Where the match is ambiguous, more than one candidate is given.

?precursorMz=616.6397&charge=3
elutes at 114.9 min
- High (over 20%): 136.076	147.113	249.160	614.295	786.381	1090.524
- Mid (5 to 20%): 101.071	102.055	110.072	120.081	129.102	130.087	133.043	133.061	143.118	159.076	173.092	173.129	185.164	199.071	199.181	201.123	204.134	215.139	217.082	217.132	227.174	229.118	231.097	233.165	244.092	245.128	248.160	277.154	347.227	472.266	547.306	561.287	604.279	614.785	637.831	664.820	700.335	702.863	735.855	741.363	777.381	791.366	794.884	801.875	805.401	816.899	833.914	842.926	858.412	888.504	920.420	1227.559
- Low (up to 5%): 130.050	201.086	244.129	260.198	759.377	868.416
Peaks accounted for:
| m/z | ion |
|---|---|
| 136.076 | Y immonium |
| 249.160 | a2 |
| 786.381 | y15²⁺ |
| 147.113 | y1 |
| 614.295 | y11²⁺ |
| 1090.524 | y10 |
| 129.102 | y1-H2O |
| 277.154 | b2 |
| 102.055 | E immonium |
| 735.855 | y14²⁺ |
| 777.381 | y15-H2O²⁺ |
| 110.072 | H immonium |
| 842.926 | y16²⁺ |
| 201.123 | internal SL |
| 130.087 | y1-NH3 |
| 229.118 | internal LD |
| 700.335 | y13²⁺ |
| 347.227 | y3 |
| 215.139 | internal LT |
| 173.092 | internal TA |
| 199.071 | internal ES-H2O |
| 217.082 | internal ES |
| 664.820 | y12²⁺ |
| 920.420 | y8 |
| 805.401 | y7 |
| 833.914 | y16-H2O²⁺ |
| 547.306 | y5 |
| 173.129 | internal SL-CO |
| 260.198 | y2 |
| 244.129 | internal TAA |
| 201.086 | internal EA |
ID: YLTAATHGLDEEAESLK
Confidence: 99%
Calculated monoisotopic mass: 1846.8949 Da
Share of listed intensity explained: 68%
Bonds covered: 13 of 16
From protein: Coatomer subunit alpha (COPA, P53621)
Species: Homo sapiens

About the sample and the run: Sampled organism(s): Homo sapiens. Ions fragmented via HCD.